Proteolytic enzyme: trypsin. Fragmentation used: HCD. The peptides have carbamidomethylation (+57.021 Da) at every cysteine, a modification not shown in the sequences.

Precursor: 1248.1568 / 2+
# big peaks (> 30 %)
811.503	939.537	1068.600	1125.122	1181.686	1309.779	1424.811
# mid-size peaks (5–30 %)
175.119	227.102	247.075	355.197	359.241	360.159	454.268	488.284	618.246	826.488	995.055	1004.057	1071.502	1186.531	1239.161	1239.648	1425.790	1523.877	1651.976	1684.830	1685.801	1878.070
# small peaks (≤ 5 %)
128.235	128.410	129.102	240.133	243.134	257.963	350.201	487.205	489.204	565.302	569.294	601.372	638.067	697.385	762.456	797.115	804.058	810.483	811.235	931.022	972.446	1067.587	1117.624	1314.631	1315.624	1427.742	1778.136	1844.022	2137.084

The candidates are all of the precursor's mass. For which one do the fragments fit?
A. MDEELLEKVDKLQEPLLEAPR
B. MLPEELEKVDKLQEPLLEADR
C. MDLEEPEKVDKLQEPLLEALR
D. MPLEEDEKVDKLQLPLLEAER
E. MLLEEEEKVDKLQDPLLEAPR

C.

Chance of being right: 0.99
Peak annotations: 175.119 -> y1+; 227.102 -> int(EP); 243.134 -> int(LE); 247.075 -> b2+; 355.197 -> int(PEK); 359.241 -> y3+; 360.159 -> b3+; 454.268 -> int(PEKV); 487.205 -> int(DLEE); 488.284 -> y4+; 489.204 -> b4+; 569.294 -> int(PEKVD); 601.372 -> y5+; 618.246 -> b5+; 697.385 -> int(PEKVDK); 762.456 -> y13++; 811.503 -> y7+; 826.488 -> y14++; 931.022 -> y16-NH3++; 939.537 -> y16++; 972.446 -> b8+; 995.055 -> y17-H2O++; 1004.057 -> y17++; 1068.600 -> y9+; 1071.502 -> b9+; 1125.122 -> y19++; 1181.686 -> y10+; 1186.531 -> b10+; 1239.161 -> prec-H2O++; 1239.648 -> prec-NH3++; 1309.779 -> y11+; 1314.631 -> b11+; 1315.624 -> b11+ isotope; 1424.811 -> y12+; 1523.877 -> y13+; 1651.976 -> y14+; 1684.830 -> b14+; 1878.070 -> y16+; 2137.084 -> b18+